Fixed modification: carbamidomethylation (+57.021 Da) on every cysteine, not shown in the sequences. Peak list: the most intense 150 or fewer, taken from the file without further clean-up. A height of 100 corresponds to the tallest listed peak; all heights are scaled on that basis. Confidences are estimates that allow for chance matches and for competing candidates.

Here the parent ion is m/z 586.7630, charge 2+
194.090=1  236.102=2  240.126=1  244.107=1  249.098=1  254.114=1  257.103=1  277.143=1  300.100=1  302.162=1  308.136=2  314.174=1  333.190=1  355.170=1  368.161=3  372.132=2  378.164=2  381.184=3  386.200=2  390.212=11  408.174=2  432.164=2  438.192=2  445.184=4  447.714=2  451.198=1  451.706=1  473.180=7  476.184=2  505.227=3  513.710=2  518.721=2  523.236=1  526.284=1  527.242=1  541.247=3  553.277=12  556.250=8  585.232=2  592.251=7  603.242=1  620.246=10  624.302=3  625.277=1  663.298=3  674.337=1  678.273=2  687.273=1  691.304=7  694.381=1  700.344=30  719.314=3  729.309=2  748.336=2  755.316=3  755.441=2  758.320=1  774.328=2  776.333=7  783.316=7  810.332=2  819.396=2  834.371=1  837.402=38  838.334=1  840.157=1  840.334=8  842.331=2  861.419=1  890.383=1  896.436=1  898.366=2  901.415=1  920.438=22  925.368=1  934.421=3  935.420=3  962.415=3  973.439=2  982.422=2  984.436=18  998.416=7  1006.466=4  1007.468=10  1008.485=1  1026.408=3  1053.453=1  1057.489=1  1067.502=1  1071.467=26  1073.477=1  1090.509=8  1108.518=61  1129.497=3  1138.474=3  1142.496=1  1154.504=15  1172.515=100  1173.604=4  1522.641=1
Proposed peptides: {"TSM(ox)HFYGWK": "secure"}
Calculated mass: 1171.5121 Da
Share of listed intensity explained: 63%
Species: Mus musculus
Cleavage: one end was not made by the enzyme
Residues whose order the peaks leave open: none
Annotated peaks:
y4++: 277.143
y2+: 333.190
internal FYG: 368.161
internal SM(ox)H: 372.132
y3+: 390.212
a4+: 445.184
b4+: 473.180
b8++: 513.710
y4+: 553.277
b5-CH4SO+: 556.250
a5+: 592.251
b5+: 620.246
y5+: 700.344
b6-CH4SO+: 719.314
a6+: 755.316
b7-CH4SO+: 776.333
b6+: 783.316
y6+: 837.402
b7+: 840.334
y7-CH4SO+: 920.438
b8-CH4SO+: 962.415
y7+: 984.436
a8+: 998.416
y8-CH4SO+: 1007.468
b8+: 1026.408
y8-H2O+: 1053.453
y8+: 1071.467
precursor+: 1172.515

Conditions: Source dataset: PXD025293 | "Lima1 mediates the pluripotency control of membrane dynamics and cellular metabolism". Organism of origin: Mus musculus. Sample conditions: treatment: proximity-dependent biotinylation of Lima1 interactors; extract: anti-biotin antibody enrichment of biotinylated peptides. Protease: trypsin. The peptides were measured on timsTOF Pro. Where isotope peaks gave a fragment's charge, it was converted to its singly charged m/z.